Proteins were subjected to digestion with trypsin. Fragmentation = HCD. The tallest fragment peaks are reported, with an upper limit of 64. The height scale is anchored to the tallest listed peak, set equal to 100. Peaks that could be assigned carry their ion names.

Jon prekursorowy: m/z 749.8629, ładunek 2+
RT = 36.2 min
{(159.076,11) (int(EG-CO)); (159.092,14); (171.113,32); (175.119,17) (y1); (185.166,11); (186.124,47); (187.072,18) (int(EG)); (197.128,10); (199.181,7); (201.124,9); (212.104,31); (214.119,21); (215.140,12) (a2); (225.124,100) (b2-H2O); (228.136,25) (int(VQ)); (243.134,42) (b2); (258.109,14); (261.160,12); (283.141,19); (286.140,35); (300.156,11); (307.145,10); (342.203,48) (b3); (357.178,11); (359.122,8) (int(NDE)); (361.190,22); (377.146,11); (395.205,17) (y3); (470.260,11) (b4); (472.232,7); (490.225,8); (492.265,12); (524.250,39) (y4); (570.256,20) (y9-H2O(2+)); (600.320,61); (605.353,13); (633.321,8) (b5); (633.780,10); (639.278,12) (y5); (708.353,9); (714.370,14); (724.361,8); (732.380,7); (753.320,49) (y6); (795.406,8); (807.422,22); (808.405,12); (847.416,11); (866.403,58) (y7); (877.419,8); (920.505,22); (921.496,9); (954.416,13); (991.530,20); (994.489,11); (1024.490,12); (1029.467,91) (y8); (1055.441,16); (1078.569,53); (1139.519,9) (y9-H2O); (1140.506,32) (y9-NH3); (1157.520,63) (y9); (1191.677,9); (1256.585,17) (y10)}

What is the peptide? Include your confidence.
(ac)-SIVQYINDEGYR
ID confidence: 0.99